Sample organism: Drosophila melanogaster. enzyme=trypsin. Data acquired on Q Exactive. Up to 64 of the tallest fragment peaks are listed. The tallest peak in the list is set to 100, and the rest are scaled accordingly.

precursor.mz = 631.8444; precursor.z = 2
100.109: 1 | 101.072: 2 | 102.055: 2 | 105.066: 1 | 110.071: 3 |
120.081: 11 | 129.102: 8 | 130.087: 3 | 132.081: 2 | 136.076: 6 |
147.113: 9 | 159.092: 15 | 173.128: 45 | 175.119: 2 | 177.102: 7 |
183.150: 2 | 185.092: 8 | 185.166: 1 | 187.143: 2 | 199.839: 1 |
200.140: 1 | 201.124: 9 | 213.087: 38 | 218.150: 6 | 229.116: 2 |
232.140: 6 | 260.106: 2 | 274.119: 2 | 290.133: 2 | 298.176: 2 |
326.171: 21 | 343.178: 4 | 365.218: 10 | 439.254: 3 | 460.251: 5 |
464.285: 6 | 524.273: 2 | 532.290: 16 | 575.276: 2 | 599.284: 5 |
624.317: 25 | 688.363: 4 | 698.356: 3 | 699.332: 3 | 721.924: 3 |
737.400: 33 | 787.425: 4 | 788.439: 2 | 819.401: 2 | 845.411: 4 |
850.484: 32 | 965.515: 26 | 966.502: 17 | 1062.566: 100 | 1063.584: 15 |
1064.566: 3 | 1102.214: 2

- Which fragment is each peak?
  147.113,y1
218.150,y2
365.218,y3
464.285,y4
624.317,y5
737.400,y6
850.484,y7
965.515,y8
1062.566,y9
201.124,b2
298.176,b3
129.102,y1-H2O
130.087,y1-NH3
200.140,y2-H2O
173.128,a2
185.092,int. PD-CO
213.087,int. PD
229.116,int. DI
260.106,int. C(+57.02)V
274.119,int. LC(+57.02)
326.171,int. IPD
439.254,int. IPDI
599.284,int. PDILC(+57.02)
698.356,int. PDILC(+57.02)V
120.081,immonium F

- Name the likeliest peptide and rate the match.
  SIPDILC(+57.02)VFAK
How sure: firm

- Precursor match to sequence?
  m/z (calc) = 631.8443; error = +0.2 ppm.

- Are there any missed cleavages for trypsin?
  None.

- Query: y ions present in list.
  y1, y2, y3, y4, y5, y6, y7, y8 and y9.